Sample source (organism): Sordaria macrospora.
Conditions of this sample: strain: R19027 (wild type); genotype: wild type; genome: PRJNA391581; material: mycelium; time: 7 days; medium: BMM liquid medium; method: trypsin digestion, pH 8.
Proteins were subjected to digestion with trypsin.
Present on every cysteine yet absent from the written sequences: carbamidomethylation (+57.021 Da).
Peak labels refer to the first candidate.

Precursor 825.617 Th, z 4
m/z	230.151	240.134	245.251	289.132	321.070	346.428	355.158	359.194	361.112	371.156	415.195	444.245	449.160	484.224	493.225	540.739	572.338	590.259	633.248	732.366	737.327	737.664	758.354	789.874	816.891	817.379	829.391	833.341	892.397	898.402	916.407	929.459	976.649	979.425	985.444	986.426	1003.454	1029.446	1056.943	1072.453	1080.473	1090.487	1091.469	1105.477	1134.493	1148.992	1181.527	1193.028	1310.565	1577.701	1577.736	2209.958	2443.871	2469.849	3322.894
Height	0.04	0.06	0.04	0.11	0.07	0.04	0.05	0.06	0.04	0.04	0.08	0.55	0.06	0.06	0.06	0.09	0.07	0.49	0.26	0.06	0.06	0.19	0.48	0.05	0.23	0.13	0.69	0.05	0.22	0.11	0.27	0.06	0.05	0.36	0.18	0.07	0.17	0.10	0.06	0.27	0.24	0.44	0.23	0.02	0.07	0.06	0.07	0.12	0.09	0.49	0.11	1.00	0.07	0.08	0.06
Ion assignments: y4 at 444.245, y5 at 572.338, y6 at 732.366, y7 at 892.397, y8 at 979.425, y9 at 1080.473, y9++ at 540.739, y10 at 1181.527, y11 at 1310.565, y14 at 1577.736, y18++ at 1056.943, y19 at 2209.958, y19++ at 1105.477, y19+++ at 737.327, y20++ at 1148.992, b2 at 230.151, b3 at 359.194, b5 at 590.259, b7 at 758.354, b8 at 829.391, b8++ at 415.195, b9 at 916.407, b10 at 1003.454, b11 at 1090.487, b9-H2O at 898.402, b10-H2O at 985.444, b10-NH3 at 986.426, b10-H2O++ at 493.225, b11-H2O at 1072.453, APA internal at 240.134, CK internal at 289.132, CC internal at 321.070, CCK internal at 449.160, PSCCK internal at 633.248
Matches: {"KTECAPAASSSPSCCKPVAETTSCCKPAEK": "99%"}
PTMs: only the fixed ones
Chemical formula: C131H219N39O50S5
Calculated monoisotopic mass: 3298.4397 Da
Cleavages seen: 18 of 29
From protein: Arsenite methyltransferase (SMACR_03334, A0A8S8ZKX0)
Organism: Sordaria macrospora
Precursor neutral mass: 3298.439 Da